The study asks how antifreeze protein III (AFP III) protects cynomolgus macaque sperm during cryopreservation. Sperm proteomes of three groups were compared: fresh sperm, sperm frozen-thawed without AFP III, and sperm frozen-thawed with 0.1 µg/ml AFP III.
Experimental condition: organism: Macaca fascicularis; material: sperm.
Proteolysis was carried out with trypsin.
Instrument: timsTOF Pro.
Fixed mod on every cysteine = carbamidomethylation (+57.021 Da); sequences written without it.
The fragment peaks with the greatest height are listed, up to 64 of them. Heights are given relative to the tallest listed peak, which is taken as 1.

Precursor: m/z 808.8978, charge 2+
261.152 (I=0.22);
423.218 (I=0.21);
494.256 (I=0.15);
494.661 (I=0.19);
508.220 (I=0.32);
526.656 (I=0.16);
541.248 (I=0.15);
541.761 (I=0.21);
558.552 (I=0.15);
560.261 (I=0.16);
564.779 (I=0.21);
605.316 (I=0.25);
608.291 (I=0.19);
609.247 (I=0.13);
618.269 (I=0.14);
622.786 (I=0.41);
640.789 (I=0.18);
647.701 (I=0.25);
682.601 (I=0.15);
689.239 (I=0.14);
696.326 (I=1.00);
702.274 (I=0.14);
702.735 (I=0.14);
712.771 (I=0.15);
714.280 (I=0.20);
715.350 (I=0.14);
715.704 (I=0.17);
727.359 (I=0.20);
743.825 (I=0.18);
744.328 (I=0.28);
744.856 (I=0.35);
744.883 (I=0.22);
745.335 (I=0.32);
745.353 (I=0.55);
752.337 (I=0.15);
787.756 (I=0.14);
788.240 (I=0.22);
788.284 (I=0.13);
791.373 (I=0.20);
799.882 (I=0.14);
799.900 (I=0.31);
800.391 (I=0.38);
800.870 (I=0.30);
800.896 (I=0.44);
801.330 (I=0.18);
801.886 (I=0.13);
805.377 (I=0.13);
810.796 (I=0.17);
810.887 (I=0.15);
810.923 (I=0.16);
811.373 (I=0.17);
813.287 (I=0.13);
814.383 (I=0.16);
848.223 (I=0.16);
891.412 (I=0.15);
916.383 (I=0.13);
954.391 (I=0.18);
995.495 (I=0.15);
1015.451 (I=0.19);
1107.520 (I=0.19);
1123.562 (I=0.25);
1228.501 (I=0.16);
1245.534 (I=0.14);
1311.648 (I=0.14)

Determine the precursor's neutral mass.
Mass (neutral) 1615.781 Da, computed as (m/z − 1.00728) × 2.

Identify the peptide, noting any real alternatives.
  KPHMQTYEIDLNK (prob. 0.98)

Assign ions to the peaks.
y2: 261.15
b4: 494.26
b9(2+): 564.78
y11(2+): 696.33
y12(2+): 744.86
y12(2+) isotope: 745.35
parent-H2O(2+): 799.90
parent-NH3(2+): 800.39
parent-NH3(2+) isotope: 800.90
y8: 995.50
b8: 1015.45
y9: 1123.56

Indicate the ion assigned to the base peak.
m/z 696.326 is assigned as y11(2+), that is, the last 11 residues (HMQTYEIDLNK), charge 2+.